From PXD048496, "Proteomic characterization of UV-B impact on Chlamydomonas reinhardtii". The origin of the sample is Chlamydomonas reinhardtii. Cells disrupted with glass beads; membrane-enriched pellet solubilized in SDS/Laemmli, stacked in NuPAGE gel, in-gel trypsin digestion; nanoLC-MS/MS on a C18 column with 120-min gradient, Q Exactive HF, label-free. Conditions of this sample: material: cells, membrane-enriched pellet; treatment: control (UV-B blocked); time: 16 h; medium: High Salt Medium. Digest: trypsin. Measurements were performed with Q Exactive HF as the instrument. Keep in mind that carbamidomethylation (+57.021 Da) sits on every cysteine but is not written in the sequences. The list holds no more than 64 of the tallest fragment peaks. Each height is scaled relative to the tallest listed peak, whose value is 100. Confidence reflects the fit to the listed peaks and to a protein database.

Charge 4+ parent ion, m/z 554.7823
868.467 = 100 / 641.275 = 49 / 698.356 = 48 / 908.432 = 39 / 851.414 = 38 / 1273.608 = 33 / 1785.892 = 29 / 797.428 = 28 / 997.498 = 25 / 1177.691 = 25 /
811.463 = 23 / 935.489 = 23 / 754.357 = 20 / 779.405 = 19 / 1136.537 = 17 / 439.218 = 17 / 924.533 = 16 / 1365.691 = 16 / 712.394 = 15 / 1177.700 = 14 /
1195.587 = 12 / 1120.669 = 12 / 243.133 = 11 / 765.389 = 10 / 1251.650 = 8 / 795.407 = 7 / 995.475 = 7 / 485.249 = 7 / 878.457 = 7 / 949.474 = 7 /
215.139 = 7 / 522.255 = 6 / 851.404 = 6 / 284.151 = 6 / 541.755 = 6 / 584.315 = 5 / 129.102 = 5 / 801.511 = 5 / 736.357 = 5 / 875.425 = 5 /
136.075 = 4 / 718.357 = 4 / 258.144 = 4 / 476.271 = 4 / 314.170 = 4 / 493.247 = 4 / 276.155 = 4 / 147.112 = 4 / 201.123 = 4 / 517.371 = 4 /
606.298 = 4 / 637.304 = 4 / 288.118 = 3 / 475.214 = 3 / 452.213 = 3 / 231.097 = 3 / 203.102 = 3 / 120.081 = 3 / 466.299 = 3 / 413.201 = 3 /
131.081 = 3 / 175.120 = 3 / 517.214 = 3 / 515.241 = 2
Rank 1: LSTEGVDKIHDLGPLSDYEK
How sure: 0.99
Modifications: none
Elemental formula: C97H154N24O35
Monoisotopic mass: 2215.1008 Da
Mass error: -0.3 ppm
Share of listed intensity explained: 40%
Backbone bonds with an ion: 12 of 19
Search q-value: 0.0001
Annotated peaks: 641.28: y5 | 908.43: y8 | 851.41: y7 | 1273.61: y11 | 1785.89: y16 | 754.36: y6 | 779.41: b15-H2O(2+) | 1136.54: y10 | 439.22: y3 | 1365.69: b13 | 1195.59: b11 | 129.10: y1-H2O | 736.36: y6-H2O | 136.08: imm(Y) | 258.14: y2-H2O | 276.16: y2 | 147.11: y1 | 201.12: b2 | 637.30: y11(2+) | 288.12: internal TEG | 413.20: b4-H2O